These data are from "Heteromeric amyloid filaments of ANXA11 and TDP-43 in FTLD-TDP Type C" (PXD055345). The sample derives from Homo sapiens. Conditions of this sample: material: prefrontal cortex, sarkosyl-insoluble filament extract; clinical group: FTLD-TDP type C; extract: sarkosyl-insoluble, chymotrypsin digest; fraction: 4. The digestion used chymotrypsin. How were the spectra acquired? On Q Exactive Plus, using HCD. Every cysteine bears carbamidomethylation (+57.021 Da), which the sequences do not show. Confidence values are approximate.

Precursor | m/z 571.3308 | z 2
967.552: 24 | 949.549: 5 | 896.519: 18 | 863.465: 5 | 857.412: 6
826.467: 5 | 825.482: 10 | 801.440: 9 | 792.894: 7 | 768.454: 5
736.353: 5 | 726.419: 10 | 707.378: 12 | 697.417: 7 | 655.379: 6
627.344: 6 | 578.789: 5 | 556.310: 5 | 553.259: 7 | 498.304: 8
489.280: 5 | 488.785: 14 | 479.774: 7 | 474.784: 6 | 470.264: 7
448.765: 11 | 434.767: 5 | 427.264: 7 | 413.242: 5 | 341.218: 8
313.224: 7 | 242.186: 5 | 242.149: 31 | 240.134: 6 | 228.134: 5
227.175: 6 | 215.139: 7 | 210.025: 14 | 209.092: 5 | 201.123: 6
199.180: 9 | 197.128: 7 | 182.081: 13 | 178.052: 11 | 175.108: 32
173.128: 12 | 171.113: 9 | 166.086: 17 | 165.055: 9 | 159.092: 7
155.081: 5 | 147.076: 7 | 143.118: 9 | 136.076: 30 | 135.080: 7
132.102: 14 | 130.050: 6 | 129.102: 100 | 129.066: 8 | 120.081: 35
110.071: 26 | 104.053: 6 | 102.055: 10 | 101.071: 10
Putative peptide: AGLVEKVQAAVG (99%)
PTMs: none
Elemental formula: C50H88N14O16
Theoretical neutral mass: 1140.6503 Da
Intensity explained: 31%
Bonds covered: 8 of 11
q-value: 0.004
Measured neutral mass: 1140.647 Da
Cleavage: one end was not made by the enzyme
Order not shown by the fragments: A1-G2, K6-V7, V11-G12
Peak annotations:
  175.108 y(2) +VG
  801.440 y(8)
  129.066 b(2) +AG
  242.149 b(3) +L
  341.218 b(4) +V
  470.264 b(5) +E
  697.417 b(7) +KV
  825.482 b(8) +Q
  413.242 b(8)++
  896.519 b(9) +A
  448.765 b(9)++
  967.552 b(10) +A
  228.134 y(3)-H2O
  655.379 y(7)-NH3
  498.304 y(10)-H2O++
  949.549 b(10)-H2O
  101.071 a(2)
  313.224 a(4)
  427.264 KVQA internal
  102.055 immonium E